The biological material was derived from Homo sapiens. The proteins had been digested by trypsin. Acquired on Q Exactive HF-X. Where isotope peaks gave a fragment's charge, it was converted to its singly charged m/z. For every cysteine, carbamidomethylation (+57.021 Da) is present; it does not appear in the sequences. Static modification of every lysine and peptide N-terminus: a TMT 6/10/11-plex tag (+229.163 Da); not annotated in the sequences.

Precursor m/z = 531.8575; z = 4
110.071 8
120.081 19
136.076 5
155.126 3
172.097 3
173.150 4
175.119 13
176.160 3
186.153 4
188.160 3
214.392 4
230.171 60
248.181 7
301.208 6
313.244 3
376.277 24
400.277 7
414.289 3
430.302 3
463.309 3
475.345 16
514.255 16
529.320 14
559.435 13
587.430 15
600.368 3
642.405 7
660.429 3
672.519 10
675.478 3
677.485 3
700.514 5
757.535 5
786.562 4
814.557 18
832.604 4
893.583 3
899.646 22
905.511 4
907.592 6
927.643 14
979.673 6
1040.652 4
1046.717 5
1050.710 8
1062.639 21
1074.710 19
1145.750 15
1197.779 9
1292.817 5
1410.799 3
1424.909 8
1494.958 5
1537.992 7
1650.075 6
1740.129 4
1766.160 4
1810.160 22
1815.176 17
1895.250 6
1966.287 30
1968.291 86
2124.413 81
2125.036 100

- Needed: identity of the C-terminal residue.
  K, lysine.

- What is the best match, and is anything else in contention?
  KIGGIFAFKVK
Confidence: 99%
Competing matches: none found

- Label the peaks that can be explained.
  precursor 2124.413; intact tag 230.171; y1 376.277; a5 899.646; b6 1074.710; imm(F) 120.081; b4 814.557; y2 475.345; b7 1145.750; b1 587.430; b5 927.643; a1 559.435; a2 672.519; y6 1197.779; y9 1424.909; y5 1050.710; y10 1537.992; b9 1650.075; y4 979.673; a6 1046.717; b8 1292.817; b3 757.535; b2 700.514; y3 832.604; a4 786.562

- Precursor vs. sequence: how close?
  That is an error of +0.1 ppm, since the calculated m/z is 531.8574.

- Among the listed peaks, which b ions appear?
  b1, b2, b3, b4, b5, b6, b7, b8 and b9.